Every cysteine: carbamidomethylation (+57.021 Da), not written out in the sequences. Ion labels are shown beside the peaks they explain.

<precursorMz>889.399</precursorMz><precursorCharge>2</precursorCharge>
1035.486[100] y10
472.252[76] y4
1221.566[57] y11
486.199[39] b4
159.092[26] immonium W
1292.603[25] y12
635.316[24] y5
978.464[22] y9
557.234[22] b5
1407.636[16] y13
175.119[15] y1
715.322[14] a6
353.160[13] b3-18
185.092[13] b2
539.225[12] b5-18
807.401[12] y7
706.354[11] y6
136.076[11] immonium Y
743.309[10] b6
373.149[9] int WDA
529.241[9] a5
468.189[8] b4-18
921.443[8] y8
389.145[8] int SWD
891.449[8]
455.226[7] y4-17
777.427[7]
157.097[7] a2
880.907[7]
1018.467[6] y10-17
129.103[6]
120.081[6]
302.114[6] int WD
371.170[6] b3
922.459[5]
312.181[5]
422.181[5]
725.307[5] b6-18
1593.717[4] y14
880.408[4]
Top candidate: PSWDAWGGNTAYPAER
Certainty: 99%
Modifications: none; Molecular formula: C80H108N22O25; Explained intensity: 92%; Bonds covered: 12 of 15; Source protein: Beta-crystallin A4 (CRYBA4, P53673); Residues whose order the peaks leave open: P1-S2, P13-E15

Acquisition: The analysed material came from Homo sapiens. Frag. method: HCD.